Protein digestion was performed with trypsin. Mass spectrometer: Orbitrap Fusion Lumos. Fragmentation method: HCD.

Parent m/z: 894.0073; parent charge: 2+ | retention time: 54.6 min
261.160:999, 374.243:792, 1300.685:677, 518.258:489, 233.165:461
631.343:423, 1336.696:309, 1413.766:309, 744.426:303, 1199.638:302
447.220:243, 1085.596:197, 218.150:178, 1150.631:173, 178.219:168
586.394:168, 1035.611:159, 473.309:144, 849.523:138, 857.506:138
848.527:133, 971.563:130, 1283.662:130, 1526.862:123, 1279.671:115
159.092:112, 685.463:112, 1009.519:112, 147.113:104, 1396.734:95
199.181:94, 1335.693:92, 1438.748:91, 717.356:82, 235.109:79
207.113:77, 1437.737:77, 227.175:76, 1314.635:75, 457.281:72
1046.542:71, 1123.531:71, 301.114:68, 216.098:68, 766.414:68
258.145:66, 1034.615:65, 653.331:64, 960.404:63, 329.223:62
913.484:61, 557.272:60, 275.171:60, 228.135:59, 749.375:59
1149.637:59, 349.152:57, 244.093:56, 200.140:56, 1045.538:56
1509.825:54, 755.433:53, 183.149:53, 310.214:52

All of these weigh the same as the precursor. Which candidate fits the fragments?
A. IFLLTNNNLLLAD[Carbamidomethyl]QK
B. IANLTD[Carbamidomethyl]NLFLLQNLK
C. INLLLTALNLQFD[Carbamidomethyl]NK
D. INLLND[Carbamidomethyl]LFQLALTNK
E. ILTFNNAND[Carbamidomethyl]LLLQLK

Chosen: A (IFLLTNNNLLLAD[Carbamidomethyl]QK). b and y ions that find a matching peak: 14 for A, 3 for B, 4 for C, 4 for D and 2 for E.

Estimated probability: 90%
Identified fragments: y1 = 147.11 | y2 = 275.17 | y3 = 447.22 | y4 = 518.26 | y5 = 631.34 | y6 = 744.43 | y7 = 857.51 | y9 = 1085.60 | y10 = 1199.64 | y11 = 1300.69 | y12 = 1413.77 | y13 = 1526.86 | b2 = 261.16 | b3 = 374.24 | y2-17 = 258.15 | y11-17 = 1283.66 | y12-17 = 1396.73 | y13-17 = 1509.83 | b8-17 = 913.48 | a2 = 233.17 | LL-28 internal = 199.18 | NL-28 internal = 200.14 | TN internal = 216.10 | LL internal = 227.18 | NL internal = 228.14 | AD[Carbamidomethyl] internal = 244.09 | D[Carbamidomethyl]Q internal = 301.11